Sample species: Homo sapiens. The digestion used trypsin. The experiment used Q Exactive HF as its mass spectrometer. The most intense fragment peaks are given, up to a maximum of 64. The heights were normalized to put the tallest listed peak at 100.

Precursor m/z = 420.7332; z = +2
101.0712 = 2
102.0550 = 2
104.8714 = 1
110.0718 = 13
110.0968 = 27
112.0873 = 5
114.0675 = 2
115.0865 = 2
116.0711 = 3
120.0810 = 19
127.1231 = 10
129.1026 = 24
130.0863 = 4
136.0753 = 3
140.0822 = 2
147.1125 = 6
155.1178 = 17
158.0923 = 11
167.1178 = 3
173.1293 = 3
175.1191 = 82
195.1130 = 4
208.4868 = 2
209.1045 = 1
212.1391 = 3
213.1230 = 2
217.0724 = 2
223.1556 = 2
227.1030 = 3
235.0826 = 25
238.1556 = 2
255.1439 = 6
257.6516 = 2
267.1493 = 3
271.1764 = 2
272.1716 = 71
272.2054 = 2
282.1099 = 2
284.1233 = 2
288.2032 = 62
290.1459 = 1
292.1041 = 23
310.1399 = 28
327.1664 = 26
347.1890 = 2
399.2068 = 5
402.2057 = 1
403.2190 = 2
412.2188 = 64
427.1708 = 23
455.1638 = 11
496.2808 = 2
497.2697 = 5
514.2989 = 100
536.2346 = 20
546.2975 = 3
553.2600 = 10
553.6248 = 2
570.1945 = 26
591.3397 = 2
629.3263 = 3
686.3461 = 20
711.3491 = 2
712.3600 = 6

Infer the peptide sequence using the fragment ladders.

The precursor has m/z 420.7332 and charge 2+, which gives a neutral mass of 839.452 Da.

y-ion ladder, read starting at the C-terminus, from H2O plus a proton (19.018):
y1 175.1191: +156.1013 = R
y2 288.2032: +113.0841 = L/I
y4 514.2989: +226.0957 = a mass that would fit E + P
y5 629.3263: +115.0274 = D
y6 686.3461: +57.0198 = G
Going from the last y ion to the whole peptide (MH+): 154.11 = K with the terminal +26.02

b series | from N-terminus | start H+ (1.007):
b1 155.1178: +154.1105 = K with the terminal +26.02
b2 212.1391: +57.0213 = G
b3 327.1664: +115.0273 = D
b5 553.2600: +226.0936 = a mass that would fit E + P
Last b ion to whole peptide (MH+, less water): 269.19 = a mass that would fit L/I + R

Partial sequence: (+26)-KGD<226.0936>LR. L = Leu or Ile.

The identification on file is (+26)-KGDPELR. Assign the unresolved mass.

PE weighs 226.095, for the gap of 226.0936.
Total: 839.450 Da calculated, 839.452 Da from the precursor.

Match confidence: 90%
Ions assigned: 514.2989 -> y(4), 175.1191 -> y(1), 412.2188 -> p-NH3++, 288.2032 -> y(2), 310.1399 -> b(3)-NH3, 327.1664 -> b(3), 536.2346 -> b(5)-NH3, 686.3461 -> y(6), 155.1178 -> b(1), 158.0923 -> y(1)-NH3, 127.1231 -> a(1), 553.2600 -> b(5), 112.0873 -> imm. R-NH3, 497.2697 -> y(4)-NH3, 195.1130 -> b(2)-NH3, 629.3263 -> y(5), 227.1030 -> PE internal, 212.1391 -> b(2), 271.1764 -> y(2)-NH3, 257.6516 -> y(4)++, 102.0550 -> imm. E